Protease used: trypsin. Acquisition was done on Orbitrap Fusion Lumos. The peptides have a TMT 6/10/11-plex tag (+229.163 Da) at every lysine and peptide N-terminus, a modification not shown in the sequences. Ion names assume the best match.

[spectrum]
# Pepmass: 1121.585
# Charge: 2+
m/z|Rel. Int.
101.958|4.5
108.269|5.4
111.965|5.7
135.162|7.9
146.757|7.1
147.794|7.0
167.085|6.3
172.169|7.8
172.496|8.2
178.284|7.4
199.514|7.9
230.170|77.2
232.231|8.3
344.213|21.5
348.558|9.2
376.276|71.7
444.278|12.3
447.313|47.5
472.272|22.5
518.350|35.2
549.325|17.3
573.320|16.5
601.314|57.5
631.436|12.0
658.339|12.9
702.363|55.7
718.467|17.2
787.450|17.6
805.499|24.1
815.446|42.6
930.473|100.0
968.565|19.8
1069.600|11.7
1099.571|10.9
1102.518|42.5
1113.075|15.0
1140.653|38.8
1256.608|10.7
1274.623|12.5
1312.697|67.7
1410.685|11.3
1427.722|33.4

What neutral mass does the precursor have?
(m/z − 1.00728) × 2 = 2241.155 Da.

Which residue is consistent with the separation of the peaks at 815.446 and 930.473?
The match is asparagine (N) with deamidation: gap 115.027, residue mass 115.027.

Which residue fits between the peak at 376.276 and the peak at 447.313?
gap=71.037; residue=alanine (A); residue mass=71.037

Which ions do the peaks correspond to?
mz,ion
376.28,y1+
447.31,y2+
518.35,y3+
631.44,y4+
718.47,y5+
805.50,y6+
968.57,y7+
1069.60,y8+
1140.65,y9+
1312.70,y11+
1427.72,y12+
344.21,b1+
472.27,b2+
601.31,b3+
702.36,b4+
815.45,b5+
930.47,b6+
1102.52,b8+
1410.69,y12-NH3+
444.28,a2+
573.32,a3+
787.45,a5+
1113.08,parent-NH3++
230.17,whole tag

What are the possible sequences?
  NQETLN[Deamidated]GDATYSSLAAK | 99%

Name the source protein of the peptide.
Sorbin and SH3 domain containing 2 (SORBS2, A0A8C0RLV5), residues 52 to 68; number of other genes with the same peptide: 5.